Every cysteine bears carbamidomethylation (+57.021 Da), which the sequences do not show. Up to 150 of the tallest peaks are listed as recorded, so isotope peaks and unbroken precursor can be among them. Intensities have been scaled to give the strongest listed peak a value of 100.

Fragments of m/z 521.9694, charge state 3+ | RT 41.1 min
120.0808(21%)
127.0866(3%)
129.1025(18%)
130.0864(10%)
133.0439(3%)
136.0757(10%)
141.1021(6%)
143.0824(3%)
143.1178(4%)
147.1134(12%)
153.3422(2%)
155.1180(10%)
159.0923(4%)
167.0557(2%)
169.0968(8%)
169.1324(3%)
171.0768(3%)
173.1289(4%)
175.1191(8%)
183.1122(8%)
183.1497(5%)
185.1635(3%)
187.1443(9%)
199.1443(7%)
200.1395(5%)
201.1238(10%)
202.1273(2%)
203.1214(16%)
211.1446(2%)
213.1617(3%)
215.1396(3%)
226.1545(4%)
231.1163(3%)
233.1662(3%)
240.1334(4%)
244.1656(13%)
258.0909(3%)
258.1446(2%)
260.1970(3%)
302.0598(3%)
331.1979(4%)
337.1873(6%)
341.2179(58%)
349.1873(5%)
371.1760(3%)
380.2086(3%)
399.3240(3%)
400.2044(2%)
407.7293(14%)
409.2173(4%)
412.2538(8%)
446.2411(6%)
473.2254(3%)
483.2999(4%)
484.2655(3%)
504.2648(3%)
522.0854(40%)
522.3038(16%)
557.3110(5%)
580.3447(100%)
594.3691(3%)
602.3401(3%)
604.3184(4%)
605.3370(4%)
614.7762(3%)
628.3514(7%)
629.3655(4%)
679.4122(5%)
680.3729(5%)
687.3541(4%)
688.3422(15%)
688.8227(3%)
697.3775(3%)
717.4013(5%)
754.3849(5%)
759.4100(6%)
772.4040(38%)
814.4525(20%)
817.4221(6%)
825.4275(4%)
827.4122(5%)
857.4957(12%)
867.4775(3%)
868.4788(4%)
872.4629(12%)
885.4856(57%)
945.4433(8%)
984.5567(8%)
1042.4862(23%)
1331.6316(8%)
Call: KPMSLASGLVPAAPPK
Match confidence: 0.99
Molecular formula: C71H122N18O19S | Calculated monoisotopic mass: 1562.8854 Da | Mass error: +0.6 ppm | Bonds covered: 10 of 15 | Protein: Microtubule-associated protein 4 (MAP4, P27816) | Residues: 739-754 | Precursor neutral mass: 1562.886 Da | Order taken from the database: K1-P2, M3-L5, S7-G8, P11-A12
Ions assigned: 129.10 y1-18 | 130.09 y1-17 | 141.10 PA-28 internal | 143.08 AA internal | 147.11 y1 | 169.10 PA internal | 173.13 SL-28 internal | 183.11 SL-18 internal | 185.16 LV-28 internal | 201.12 SL internal | 202.13 SL internal iso1 | 213.16 LV internal | 226.15 b2 | 240.13 PAA internal | 244.17 y2 | 258.14 SGL internal | 337.19 PAAP internal | 341.22 y3 | 349.19 b7-18^2 | 412.25 y4 | 484.27 b10-17^2 | 557.31 b5 | 580.34 y6 | 628.35 b6 | 679.41 y7 | 697.38 b7-18 | 754.38 b8-18 | 772.40 b8 | 857.50 a9 | 867.48 b9-18 | 885.49 b9 | 984.56 b10

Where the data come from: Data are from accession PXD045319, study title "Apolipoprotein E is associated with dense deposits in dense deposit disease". This one is from Homo sapiens. Conditions of this sample: material: laser-microdissected glomeruli (FFPE kidney biopsy). Digestion: trypsin.